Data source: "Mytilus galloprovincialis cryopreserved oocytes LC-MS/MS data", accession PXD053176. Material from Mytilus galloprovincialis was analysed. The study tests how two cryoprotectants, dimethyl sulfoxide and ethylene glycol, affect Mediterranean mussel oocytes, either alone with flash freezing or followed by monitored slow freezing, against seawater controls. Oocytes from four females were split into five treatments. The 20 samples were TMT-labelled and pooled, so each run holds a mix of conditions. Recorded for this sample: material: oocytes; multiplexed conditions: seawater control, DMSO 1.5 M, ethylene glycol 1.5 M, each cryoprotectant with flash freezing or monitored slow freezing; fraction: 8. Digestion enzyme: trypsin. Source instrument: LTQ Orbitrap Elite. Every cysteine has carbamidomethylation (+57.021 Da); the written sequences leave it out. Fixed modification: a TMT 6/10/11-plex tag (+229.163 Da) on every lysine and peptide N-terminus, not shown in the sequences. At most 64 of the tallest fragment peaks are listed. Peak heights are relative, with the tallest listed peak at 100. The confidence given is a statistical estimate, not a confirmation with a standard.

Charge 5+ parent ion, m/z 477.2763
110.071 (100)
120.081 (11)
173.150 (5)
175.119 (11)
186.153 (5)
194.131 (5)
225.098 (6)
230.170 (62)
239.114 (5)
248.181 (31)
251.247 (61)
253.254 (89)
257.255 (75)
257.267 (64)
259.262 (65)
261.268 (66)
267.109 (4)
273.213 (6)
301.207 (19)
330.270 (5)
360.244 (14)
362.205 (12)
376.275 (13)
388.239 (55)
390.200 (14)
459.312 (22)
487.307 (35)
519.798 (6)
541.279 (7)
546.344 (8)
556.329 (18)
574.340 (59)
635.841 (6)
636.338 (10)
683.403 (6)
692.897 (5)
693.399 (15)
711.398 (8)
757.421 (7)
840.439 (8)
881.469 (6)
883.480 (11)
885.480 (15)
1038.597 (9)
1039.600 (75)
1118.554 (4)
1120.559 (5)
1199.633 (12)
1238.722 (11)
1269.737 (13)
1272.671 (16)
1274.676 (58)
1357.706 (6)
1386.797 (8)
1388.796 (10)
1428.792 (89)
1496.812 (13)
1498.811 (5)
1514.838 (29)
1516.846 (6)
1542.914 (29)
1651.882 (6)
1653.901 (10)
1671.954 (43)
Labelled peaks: 175.119 is y1, 1038.597 is y7, 519.798 is y7²⁺, 1542.914 is y9, 1671.954 is y10, 301.207 is b1, 388.239 is b2, 487.307 is b3, 574.340 is b4, 711.398 is b5, 840.439 is b6, 556.329 is b4-H2O, 273.213 is a1, 360.244 is a2, 459.312 is a3, 546.344 is a4, 683.403 is a5, 110.071 is imm H, 120.081 is imm F, 230.170 is intact tag
Putative peptide: ASVSHEFKGTSKNFR [90%]
PTMs: only the fixed ones
Theoretical neutral mass: 2381.3424 Da
Share of listed intensity explained: 35%
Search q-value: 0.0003
From protein: VWFD domain-containing protein (MGAL_10B092382A, A0A8B6HNF8)
Position in protein: 1316-1330
Protein's organism: Mytilus galloprovincialis